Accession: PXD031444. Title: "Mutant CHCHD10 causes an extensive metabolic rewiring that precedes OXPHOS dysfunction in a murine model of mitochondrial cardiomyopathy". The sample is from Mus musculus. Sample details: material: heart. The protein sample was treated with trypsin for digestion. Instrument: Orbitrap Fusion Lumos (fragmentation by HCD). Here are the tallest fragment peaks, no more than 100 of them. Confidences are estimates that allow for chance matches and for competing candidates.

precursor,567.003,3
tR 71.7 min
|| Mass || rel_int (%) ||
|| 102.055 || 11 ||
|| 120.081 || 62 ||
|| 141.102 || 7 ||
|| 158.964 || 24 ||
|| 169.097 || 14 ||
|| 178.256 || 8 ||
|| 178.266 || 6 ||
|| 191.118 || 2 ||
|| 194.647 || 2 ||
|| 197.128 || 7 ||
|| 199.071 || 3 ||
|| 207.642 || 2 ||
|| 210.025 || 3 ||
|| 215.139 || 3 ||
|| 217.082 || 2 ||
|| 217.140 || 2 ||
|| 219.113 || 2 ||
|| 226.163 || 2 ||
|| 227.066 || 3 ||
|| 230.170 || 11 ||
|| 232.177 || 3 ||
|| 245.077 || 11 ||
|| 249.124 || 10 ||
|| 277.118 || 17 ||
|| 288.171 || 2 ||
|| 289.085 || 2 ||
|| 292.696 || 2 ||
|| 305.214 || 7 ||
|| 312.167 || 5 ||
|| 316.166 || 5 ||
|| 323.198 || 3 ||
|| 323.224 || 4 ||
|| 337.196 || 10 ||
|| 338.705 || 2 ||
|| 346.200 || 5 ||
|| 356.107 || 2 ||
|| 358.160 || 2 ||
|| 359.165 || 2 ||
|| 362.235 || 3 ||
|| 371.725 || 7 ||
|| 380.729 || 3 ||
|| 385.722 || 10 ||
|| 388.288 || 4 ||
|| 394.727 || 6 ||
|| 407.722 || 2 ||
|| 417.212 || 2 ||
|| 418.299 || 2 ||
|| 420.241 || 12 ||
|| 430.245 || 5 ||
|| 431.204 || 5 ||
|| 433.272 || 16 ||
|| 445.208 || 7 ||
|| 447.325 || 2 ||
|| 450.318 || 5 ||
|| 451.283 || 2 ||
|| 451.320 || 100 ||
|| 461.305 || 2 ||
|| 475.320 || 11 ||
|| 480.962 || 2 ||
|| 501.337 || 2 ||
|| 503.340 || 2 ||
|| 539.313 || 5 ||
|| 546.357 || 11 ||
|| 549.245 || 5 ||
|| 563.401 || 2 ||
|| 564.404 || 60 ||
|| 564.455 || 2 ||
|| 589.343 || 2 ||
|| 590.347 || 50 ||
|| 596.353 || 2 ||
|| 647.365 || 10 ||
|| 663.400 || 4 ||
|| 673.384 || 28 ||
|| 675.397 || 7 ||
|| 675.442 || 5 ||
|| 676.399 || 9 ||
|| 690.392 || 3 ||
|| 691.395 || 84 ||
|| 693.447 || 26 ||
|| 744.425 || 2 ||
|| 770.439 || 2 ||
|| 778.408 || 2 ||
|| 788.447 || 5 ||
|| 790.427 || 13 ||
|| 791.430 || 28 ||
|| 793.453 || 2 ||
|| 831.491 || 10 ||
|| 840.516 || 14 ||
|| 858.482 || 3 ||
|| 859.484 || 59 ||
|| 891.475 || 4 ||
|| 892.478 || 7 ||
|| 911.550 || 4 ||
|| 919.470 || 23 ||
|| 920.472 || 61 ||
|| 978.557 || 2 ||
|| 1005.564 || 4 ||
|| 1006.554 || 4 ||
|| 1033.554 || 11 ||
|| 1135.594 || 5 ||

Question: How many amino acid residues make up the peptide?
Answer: It contains 10 residues.

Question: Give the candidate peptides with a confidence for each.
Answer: (tmtpro)-GLDTPAFELK(tmtpro)
Confidence: 99%

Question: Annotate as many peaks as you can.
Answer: y1 (451.32); y1++ (226.16); y2 (564.40); y3 (693.45); y4 (840.52); y5 (911.55); b1 (362.24); b2 (475.32); b3 (590.35); b4 (691.40); b5 (788.45); b6 (859.48); b7 (1006.55); b8 (1135.59); y3-H2O (675.44); b4-H2O (673.38); b5-H2O (770.44); a2 (447.33); a4 (663.40); a6 (831.49); a7 (978.56); int. PA-CO (141.10); int. PA (169.10); int. AF-CO (191.12); int. DT-H2O (199.07); int. DT (217.08); int. AF (219.11); int. FE-CO (249.12); int. FE (277.12); int. PAF (316.17); int. TPAF (417.21); int. PAFE (445.21); imm. E (102.06); imm. F (120.08); cleaved tag (305.21)

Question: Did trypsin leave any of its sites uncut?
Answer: Missed cleavages: none.